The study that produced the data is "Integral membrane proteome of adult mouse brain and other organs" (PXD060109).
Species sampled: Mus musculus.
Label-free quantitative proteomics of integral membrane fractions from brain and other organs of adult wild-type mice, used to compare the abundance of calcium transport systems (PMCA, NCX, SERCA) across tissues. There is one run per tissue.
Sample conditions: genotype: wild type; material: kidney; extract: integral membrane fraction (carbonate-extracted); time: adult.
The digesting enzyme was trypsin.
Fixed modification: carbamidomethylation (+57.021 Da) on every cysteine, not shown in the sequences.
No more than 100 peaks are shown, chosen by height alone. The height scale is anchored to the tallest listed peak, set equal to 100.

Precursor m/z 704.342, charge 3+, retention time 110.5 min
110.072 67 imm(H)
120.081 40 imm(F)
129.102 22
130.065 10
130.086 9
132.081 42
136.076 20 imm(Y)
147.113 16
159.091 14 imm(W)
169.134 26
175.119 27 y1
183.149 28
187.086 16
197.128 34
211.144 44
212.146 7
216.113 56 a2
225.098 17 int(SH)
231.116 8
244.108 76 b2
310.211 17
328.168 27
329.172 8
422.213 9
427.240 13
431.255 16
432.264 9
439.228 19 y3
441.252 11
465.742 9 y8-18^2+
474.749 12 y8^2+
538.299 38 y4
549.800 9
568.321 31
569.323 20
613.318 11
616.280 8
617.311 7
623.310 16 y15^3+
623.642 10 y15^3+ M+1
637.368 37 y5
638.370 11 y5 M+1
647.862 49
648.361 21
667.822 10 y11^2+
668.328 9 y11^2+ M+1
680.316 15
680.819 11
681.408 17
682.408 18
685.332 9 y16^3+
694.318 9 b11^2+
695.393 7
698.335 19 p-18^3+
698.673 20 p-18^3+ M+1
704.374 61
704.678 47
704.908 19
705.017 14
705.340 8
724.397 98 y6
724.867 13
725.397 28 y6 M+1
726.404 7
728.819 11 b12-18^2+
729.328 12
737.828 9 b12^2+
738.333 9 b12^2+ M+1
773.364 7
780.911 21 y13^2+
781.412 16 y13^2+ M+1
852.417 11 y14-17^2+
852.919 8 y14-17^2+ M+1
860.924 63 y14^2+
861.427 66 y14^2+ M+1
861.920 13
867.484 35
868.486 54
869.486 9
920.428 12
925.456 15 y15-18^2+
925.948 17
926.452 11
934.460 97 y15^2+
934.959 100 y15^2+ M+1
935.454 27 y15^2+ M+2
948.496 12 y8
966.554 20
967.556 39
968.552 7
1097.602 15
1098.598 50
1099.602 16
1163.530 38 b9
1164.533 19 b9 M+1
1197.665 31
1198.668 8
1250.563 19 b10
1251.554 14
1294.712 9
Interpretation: GWFCLLRDDSHSVVYTR 99%
Monoisotopic mass: 2110.0054 Da
Intensity explained: 52%
Cleavages seen: 12 of 16
Protein match: Amino acid transporter heavy chain SLC3A1 (Slc3a1, Q91WV7)
Position in protein: 567-583
Observed mass: 2110.004 Da
Probably co-isolated: LPVMVWIHGGGLK (2+, m/z 703.90): y1 147.113, b2 211.144, b3 310.211, b4 441.252, y6 568.321, y7 681.408, b6 726.404, y8 867.484, y9 966.554